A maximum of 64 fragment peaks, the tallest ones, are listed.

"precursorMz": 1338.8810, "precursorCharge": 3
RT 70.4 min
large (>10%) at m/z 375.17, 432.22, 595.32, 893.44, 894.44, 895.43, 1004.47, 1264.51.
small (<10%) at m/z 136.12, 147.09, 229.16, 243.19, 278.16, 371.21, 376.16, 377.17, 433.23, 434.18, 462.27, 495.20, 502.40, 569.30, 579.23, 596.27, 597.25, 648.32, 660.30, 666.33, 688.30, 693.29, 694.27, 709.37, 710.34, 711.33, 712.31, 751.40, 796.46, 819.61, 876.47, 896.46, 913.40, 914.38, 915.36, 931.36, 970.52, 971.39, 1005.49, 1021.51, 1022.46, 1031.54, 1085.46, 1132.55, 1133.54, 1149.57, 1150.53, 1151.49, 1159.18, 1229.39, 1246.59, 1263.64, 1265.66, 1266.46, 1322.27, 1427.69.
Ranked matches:
1) GFGDGYNGYGGGPGGNYGSGSYNDFGNYNQQPSNYGPMK, 0.90
PTMs: none | Elemental formula: C175H232N48O61S | Theoretical neutral mass: 4013.6248 Da | Precursor mass error: -0.9 ppm | Cleavages seen: 16 of 38 | Measured neutral mass: 4013.621 Da
Annotated peaks: 893.44 = y8+ | 894.44 = y8+ isotope | 432.22 = y4+ | 375.17 = y3+ | 595.32 = y5+ | 1004.47 = y9-NH3+ | 1021.51 = y9+ | 1263.64 = y11+ | 709.37 = y6+ | 1022.46 = y9+ isotope | 1005.49 = y9-NH3+ isotope | 1149.57 = y10+ | 433.23 = y4+ isotope | 876.47 = y8-NH3+ | 136.12 = Y immonium | 914.38 = b9-NH3+ | 913.40 = b9-H2O+ | 694.27 = b7-NH3+ | 597.25 = b6+ | 596.27 = y5+ isotope | 711.33 = b7+ | 278.16 = y2+ | 931.36 = b9+ | 147.09 = y1+ | 1085.46 = b12-NH3+ | 796.46 = y7+ | 1150.53 = y10+ isotope | 579.23 = b6-H2O+ | 377.17 = b4+ | 376.16 = y3+ isotope | 710.34 = y6+ isotope | 1246.59 = y11-NH3+ | 915.36 = b9-NH3+ isotope | 569.30 = a6+ | 693.29 = b7-H2O+ | 1427.69 = b16+

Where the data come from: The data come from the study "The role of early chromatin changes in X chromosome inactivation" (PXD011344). Species: Mus musculus. Experimental condition: strain: TX1072 female embryonic stem cell line or derived clone; material: embryonic stem cell nuclear extract; extract: anti-FLAG immunoprecipitation, on-bead digest. Digested with trypsin. Precursors were fragmented using HCD; instrument: Orbitrap Fusion. The fragment scans are low resolution (about ±0.5 m/z).